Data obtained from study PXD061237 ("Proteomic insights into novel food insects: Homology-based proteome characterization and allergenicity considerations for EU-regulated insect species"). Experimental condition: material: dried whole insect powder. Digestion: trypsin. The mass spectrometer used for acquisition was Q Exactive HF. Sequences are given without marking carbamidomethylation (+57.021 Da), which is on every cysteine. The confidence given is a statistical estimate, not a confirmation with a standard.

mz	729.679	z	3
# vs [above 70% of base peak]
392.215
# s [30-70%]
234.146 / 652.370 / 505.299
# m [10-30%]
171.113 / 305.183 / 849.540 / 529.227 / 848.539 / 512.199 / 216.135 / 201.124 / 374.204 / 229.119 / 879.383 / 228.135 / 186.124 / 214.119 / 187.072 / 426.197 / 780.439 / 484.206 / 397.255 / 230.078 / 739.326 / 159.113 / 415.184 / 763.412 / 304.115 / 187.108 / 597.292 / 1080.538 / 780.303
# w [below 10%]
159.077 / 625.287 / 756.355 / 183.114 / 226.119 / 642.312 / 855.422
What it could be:
* LGEDNINVVEGNEQFISASK with an aluminium ion in place of three protons (+23.958 Da); the site is not settled (prob. 0.90)
Measured neutral mass: 2186.015 Da
Ions assigned: 234.146: y2; 305.183: y3; 392.215: y4; 505.299: y5; 652.370: y6; 1080.538: y10; 171.113: b2; 415.184: b4; 529.227: b5; 642.312: b6; 756.355: b7; 855.422: b8; 216.135: y2-H2O; 374.204: y4-H2O; 512.199: b5-NH3; 625.287: b6-NH3; 739.326: b7-NH3; 159.077: int(SA); 183.114: int(IS-H2O); 186.124: int(NV-CO); 187.072: int(GE); 201.124: int(IS); 214.119: int(NV); 228.135: int(NI); 230.078: int(DN)